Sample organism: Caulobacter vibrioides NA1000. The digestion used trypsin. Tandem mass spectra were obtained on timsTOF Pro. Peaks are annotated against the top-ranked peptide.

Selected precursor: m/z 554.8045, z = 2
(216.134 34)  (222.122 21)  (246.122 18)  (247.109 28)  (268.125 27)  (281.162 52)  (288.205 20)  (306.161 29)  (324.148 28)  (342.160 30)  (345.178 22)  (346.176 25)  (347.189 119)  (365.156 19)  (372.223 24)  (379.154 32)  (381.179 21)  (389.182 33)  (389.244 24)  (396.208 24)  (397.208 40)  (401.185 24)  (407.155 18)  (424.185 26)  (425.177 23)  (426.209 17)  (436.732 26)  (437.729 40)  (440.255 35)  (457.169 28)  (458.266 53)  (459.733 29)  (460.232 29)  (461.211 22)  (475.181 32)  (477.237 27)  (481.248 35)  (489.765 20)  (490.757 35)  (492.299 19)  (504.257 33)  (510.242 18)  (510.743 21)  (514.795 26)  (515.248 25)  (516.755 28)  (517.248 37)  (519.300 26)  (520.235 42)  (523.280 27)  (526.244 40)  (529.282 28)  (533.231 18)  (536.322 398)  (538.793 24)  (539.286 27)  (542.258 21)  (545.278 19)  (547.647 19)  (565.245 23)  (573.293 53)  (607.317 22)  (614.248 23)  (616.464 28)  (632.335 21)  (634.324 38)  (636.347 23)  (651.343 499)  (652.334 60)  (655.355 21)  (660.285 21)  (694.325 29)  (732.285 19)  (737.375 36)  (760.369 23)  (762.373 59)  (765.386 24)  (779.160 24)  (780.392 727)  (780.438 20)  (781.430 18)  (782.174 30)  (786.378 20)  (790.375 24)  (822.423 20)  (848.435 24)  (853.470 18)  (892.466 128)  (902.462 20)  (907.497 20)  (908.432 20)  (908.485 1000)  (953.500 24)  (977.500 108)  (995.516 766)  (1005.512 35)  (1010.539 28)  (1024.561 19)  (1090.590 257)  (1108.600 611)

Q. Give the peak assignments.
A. 288.205: y2, 389.244: y3, 536.322: y4, 651.343: y5, 780.392: y6, 908.485: y7, 995.516: y8, 458.266: b4, 573.293: b5, 372.223: y3-NH3, 519.300: y4-NH3, 634.324: y5-NH3, 762.373: y6-H2O, 977.500: y8-H2O, 440.255: b4-H2O, 1108.600: prec, 216.134: int(SK), 345.178: int(SKE), 477.237: int(DFTI)

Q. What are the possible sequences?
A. LSKEDFTIR 99%